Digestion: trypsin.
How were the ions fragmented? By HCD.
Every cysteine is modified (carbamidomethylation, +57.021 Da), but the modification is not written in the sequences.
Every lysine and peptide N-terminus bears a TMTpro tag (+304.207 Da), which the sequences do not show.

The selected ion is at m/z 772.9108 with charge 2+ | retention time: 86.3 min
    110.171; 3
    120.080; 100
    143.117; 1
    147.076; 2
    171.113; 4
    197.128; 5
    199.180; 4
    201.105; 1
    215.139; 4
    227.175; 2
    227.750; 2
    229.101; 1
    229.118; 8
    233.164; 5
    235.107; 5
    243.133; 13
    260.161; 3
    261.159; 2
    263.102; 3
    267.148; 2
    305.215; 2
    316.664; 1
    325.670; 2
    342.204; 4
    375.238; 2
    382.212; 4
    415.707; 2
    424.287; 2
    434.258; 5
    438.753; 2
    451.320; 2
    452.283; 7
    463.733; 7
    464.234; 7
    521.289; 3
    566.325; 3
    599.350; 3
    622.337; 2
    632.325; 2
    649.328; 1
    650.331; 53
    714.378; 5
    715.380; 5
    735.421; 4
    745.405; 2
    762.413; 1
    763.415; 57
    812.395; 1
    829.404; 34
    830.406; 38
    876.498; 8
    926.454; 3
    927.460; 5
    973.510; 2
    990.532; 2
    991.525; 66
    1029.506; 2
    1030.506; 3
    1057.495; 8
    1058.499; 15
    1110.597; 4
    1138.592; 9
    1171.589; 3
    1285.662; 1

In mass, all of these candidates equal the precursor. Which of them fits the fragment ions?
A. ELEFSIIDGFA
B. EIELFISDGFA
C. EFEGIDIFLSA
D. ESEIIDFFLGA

Best fit: D
Matched b and y fragment ions: 1 for A, 1 for B, 1 for C and 10 for D.

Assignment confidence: 99%
Identified fragments: imm. F = 120.080; b6 = 991.525; b4 = 763.415; b3 = 650.331; internal-EI = 243.133; b7 = 1138.592; b5 = 876.498; internal-ID = 229.118; internal-FL-28 = 233.164; internal-DF-28 = 235.107; b1 = 434.258; internal-EI-28 = 215.139; internal-LG = 171.113; a4 = 735.421; a7 = 1110.597; internal-IID = 342.204; internal-II-28 = 199.180; y3 = 260.161; b2 = 521.289; internal-DF = 263.102; whole tag = 305.215; internal-FL = 261.159; y2 = 147.076; internal-II = 227.175; a3 = 622.337; b4-18 = 745.405; b3-18 = 632.325; b6-18 = 973.510; b8 = 1285.662; internal-LG-28 = 143.117